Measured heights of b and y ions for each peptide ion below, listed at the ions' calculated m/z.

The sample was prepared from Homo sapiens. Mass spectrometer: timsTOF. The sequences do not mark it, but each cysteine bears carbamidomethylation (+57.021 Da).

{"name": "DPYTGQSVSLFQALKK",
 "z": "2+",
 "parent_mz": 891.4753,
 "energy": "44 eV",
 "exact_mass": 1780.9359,
 "peakList": [[275.2078,0.24,"y2+"],[376.1503,1.00,"b3+"],[388.2918,0.43,"y3+"],[459.3289,0.51,"y4+"],[477.1980,0.40,"b4+"],[534.2195,0.24,"b5+"],[587.3875,0.16,"y5+"],[662.2780,0.30,"b6+"],[734.4559,0.10,"y6+"],[749.3101,0.28,"b7+"],[847.5400,0.19,"y7+"],[848.3785,0.20,"b8+"],[934.5720,0.25,"y8+"],[935.4105,0.21,"b9+"],[1033.6405,0.29,"y9+"],[1048.4945,0.10,"b10+"],[1120.6725,0.20,"y10+"],[1195.5630,0.09,"b11+"],[1248.7311,0.24,"y11+"],[1305.7526,0.19,"y12+"],[1323.6216,0.19,"b12+"],[1406.8002,0.20,"y13+"],[1569.8635,0.23,"y14+"]]}

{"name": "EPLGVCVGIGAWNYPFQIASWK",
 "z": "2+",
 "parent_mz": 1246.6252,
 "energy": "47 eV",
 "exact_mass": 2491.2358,
 "peakList": [[491.2613,0.76,"y4+"],[496.2766,0.68,"b5+"],[879.4723,1.00,"y7+"],[925.4811,0.72,"b9+"],[976.5251,0.34,"y8+"],[982.5026,0.68,"b10+"],[1139.5884,0.61,"y9+"],[1253.6313,0.63,"y10+"],[1439.7107,0.63,"y11+"]]}

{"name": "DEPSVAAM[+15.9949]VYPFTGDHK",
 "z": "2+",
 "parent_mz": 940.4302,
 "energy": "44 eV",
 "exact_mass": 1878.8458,
 "peakList": [[245.0768,0.66,"b2+"],[284.1717,0.65,"y2+"],[456.2201,0.54,"y4+"],[528.2300,0.32,"b5+"],[557.2678,0.30,"y5+"],[599.2672,0.64,"b6+"],[670.3043,0.36,"b7+"],[801.3890,0.51,"y7+"],[817.3397,0.39,"b8+"],[916.4081,0.36,"b9+"],[964.4523,0.86,"y8+"],[1063.5208,0.59,"y9+"],[1079.4714,0.47,"b10+"],[1210.5562,0.33,"y10+"],[1281.5933,0.33,"y11+"],[1352.6304,1.00,"y12+"],[1451.6987,0.26,"y13+"]]}

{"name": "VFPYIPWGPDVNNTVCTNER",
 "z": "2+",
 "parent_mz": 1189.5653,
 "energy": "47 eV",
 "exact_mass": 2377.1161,
 "peakList": [[418.2045,0.68,"y3+"],[507.2602,0.53,"b4+"],[519.2521,0.48,"y4+"],[620.3442,1.00,"b5+"],[903.4763,0.56,"b7+"],[960.4978,0.75,"b8+"],[993.4418,0.43,"y8+"],[1418.6328,0.25,"y12+"]]}

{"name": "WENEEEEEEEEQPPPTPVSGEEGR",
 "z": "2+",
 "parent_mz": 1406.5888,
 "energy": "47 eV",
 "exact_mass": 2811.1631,
 "peakList": [[361.1830,1.00,"y3+"],[830.4003,0.76,"y8+"],[1125.5535,0.88,"y11+"],[1222.6062,0.67,"y12+"],[1590.5714,0.52,"b12+"]]}

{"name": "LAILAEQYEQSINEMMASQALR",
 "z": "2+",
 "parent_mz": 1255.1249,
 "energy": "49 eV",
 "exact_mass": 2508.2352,
 "peakList": [[482.3337,0.38,"b5+"],[487.2987,0.33,"y4+"],[574.3307,0.45,"y5+"],[611.3763,0.40,"b6+"],[645.3679,0.54,"y6+"],[739.4349,0.65,"b7+"],[776.4083,0.79,"y7+"],[902.4982,1.00,"b8+"],[907.4488,0.36,"y8+"],[1150.5343,0.20,"y10+"],[1159.5994,0.57,"b10+"],[1246.6313,0.65,"b11+"],[1263.6184,0.22,"y11+"],[1350.6504,0.24,"y12+"],[1478.7090,0.20,"y13+"],[1602.8010,0.28,"b14+"]]}